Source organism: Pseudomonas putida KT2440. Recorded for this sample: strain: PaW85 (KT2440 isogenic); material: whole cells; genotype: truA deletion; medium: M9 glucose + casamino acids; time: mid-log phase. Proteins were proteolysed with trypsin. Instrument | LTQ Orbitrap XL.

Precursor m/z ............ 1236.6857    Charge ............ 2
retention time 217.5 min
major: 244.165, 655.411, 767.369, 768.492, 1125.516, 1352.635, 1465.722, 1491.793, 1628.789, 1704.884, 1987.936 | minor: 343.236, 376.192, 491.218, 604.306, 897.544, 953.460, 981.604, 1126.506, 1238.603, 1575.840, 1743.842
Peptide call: VLSGGKLIEGNFFEPTILVDVPK (prob. 0.90)
Precursor error: -4.3 ppm
Intensity explained: 36%
Bond coverage: 6 of 22
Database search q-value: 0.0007
Source protein: Glutarate-semialdehyde dehydrogenase (davD, Q88RC0)
Location: 354-376
Protein's organism: Pseudomonas putida
Peak annotations: 244.165 = y2, 343.236 = y3, 981.604 = y9, 1575.840 = y14, 1704.884 = y15, 655.411 = b7, 768.492 = b8, 897.544 = b9, 1491.793 = b14
Apparently also in the isolation window: VNGNTPFDYINLGDSVYLDNSR, charge 2, m/z 1237.08; its peaks: 376.192 = y3, 491.218 = y4, 604.306 = y5, 767.369 = y6, 1125.516 = y10, 1238.603 = y11, 1352.635 = y12, 1465.722 = y13, 1628.789 = y14, 1987.936 = y17